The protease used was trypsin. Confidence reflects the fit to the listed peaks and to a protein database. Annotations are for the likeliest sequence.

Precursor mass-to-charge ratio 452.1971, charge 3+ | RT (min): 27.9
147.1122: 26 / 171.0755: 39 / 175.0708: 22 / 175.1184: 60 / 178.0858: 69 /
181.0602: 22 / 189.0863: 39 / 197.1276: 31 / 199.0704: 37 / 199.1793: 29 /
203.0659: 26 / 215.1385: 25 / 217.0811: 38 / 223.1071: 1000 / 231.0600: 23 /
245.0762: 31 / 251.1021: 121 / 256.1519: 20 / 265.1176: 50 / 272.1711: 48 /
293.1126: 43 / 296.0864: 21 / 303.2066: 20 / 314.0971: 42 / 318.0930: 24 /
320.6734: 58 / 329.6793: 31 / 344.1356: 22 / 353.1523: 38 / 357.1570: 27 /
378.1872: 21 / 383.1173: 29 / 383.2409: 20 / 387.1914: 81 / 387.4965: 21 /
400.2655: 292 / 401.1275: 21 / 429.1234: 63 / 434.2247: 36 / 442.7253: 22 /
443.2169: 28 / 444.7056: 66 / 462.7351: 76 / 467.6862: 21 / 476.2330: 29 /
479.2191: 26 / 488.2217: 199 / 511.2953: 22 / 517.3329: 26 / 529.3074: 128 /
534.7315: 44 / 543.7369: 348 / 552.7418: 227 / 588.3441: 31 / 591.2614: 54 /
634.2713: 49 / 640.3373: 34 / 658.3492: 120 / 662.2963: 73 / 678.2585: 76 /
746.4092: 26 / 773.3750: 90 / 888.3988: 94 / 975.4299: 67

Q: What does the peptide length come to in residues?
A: 11 residues.

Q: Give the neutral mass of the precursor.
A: 1353.569 Da; that is (m/z − 1.00728) times 3.

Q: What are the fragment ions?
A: 147.1122 = y1, 175.0708 = int(SD-CO), 189.0863 = int(ES-CO), 199.0704 = int(ES-H2O), 203.0659 = int(SD), 217.0811 = int(ES), 223.1071 = a2, 231.0600 = int(DD), 245.0762 = int(DE), 251.1021 = b2, 256.1519 = y4-H2O++, 265.1176 = int(YE-CO), 293.1126 = int(YE), 318.0930 = int(SDD), 320.6734 = y5-H2O++, 329.6793 = y5++, 378.1872 = y6-H2O++, 383.2409 = y3-NH3, 387.1914 = y6++, 400.2655 = y3, 444.7056 = y7++, 479.2191 = y8-H2O++, 488.2217 = y8++, 511.2953 = y4-H2O, 529.3074 = y4, 543.7369 = y9-H2O++, 552.7418 = y9++, 634.2713 = y10++, 640.3373 = y5-H2O, 658.3492 = y5, 773.3750 = y6, 888.3988 = y7, 975.4299 = y8

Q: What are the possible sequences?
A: SYESDDEEPRK
Certainty: confident

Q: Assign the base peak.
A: m/z 223.1071 is labelled a2, which refers to the first 2 residues (SY), charge 1+, minus CO.

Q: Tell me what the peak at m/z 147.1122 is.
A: The m/z 147.1122 peak is y1, meaning the last residue (K), charge 1+.

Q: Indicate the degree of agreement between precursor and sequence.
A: Theoretical m/z 452.1968; mass error +0.7 ppm.